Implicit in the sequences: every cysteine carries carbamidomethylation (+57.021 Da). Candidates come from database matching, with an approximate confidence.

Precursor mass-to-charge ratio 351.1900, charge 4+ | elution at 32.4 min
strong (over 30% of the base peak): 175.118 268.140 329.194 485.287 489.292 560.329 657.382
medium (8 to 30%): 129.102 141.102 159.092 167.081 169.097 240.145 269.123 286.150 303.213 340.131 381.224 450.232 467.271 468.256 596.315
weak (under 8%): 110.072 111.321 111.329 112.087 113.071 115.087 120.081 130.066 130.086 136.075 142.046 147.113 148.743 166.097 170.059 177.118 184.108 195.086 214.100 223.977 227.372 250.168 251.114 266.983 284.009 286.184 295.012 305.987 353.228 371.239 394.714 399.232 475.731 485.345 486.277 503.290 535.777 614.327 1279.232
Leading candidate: ERLSQMPAWKR
How sure: firm, 99%
Alternatives: none in contention
Elemental formula: C61H100N20O16S
Bonds covered: 8 of 10
Source protein: Phostensin (PPP1R18, Q6NYC8)
Organism: Homo sapiens
Observed mass: 1400.731 Da
Order taken from the database: E1-R2, S4-Q5
Fragment annotation: 329.194 y5 2+, 268.140 b2-H2O, 657.382 y5, 560.329 y4, 489.292 y3, 175.118 y1, 381.224 b3-H2O, 286.150 b2, 141.102 int. PA-CO, 303.213 y2, 450.232 y7-NH3 2+, 269.123 b2-NH3, 596.315 b5-H2O, 468.256 b4-H2O, 169.097 int. PA, 159.092 W immonium, 614.327 b5, 286.184 y2-NH3, 394.714 y6 2+, 399.232 b3, 371.239 a3, 112.087 R-NH3 immonium

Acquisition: The sample analysed here came from Homo sapiens. Proteolytic enzyme: trypsin. Note that fragmentation was by HCD.